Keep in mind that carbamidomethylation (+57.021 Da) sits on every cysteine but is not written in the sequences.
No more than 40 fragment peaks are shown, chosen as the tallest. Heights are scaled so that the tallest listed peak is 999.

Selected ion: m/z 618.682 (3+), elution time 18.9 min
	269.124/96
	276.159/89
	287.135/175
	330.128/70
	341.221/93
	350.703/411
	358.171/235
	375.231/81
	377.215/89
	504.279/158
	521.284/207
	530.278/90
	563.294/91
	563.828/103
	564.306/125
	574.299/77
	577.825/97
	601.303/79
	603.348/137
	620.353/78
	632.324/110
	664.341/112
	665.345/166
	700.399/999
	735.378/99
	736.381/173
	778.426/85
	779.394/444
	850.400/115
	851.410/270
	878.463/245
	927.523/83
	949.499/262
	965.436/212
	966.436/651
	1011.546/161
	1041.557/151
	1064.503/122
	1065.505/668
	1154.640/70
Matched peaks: 330.128 [EEA internal]; 350.703 [y(6)++]; 375.231 [y(3)]; 504.279 [y(4)]; 521.284 [b(9)++]; 564.306 [y(10)++]; 577.825 [b(10)++]; 603.348 [y(5)]; 700.399 [y(6)]; 927.523 [b(8)]; 1041.557 [b(9)]; 1154.640 [b(10)]
Best match: IKKVEEEANLPVESLR - strong, 90%
Modifications: none
Elemental formula: C81H140N22O27
Backbone bonds with an ion: 7 of 15
Residues whose order the peaks leave open: I1-E6, E7-A8, S14-R16
Likely interfering peptide: AVVDDATWTTR (2+, m/z 617.81): 377.215 [y(3)]; 563.294 [y(4)]; 664.341 [y(5)]; 735.378 [y(6)]; 850.400 [y(7)]; 965.436 [y(8)]; 1064.503 [y(9)]

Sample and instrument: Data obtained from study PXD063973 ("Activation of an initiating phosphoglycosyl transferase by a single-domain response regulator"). The sample is from Myxococcus xanthus DK 1622. Experimental condition: strain: DK1622 background; material: cells. The protein sample was treated with trypsin for digestion. Instrument: Orbitrap Exploris 480; fragmentation: HCD.